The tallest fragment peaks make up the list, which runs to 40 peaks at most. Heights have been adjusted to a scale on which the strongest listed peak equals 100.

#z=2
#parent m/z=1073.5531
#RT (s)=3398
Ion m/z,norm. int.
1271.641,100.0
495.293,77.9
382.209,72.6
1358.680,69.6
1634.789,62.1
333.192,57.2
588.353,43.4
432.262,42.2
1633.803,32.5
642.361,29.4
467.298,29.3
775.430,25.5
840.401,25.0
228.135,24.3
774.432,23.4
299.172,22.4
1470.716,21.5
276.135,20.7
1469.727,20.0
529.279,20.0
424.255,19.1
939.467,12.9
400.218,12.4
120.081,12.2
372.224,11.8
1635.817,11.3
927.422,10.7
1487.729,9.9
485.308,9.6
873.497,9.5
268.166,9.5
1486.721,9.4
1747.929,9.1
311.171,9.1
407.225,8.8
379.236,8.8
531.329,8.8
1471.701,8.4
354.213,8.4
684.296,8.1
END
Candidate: GGIATIFQSPGDEVWGVVWK
Confidence: confident
Calculated mass: 2145.0895 Da
Error: +1.0 ppm
Backbone bonds with an ion: 13 of 19
Protein: Gamma-glutamylcyclotransferase (GGCT, O75223)
Stretches of unproven order: G1-I3, P10-E13, W19-K20
Identified fragments: 120.081 (imm F); 228.135 (b3); 276.135 (int. FQ); 299.172 (b4); 333.192 (y2); 372.224 (a5); 382.209 (b5-H2O); 400.218 (b5); 432.262 (y3); 495.293 (b6-H2O); 531.329 (y4); 588.353 (y5); 642.361 (b7-H2O); 684.296 (int. PGDEVW); 774.432 (y6); 873.497 (y7); 1271.641 (y11); 1358.680 (y12); 1486.721 (y13); 1487.729 (y13 13C); 1633.803 (y14)

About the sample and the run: Origin (species): Homo sapiens. Fragmentation was done with HCD.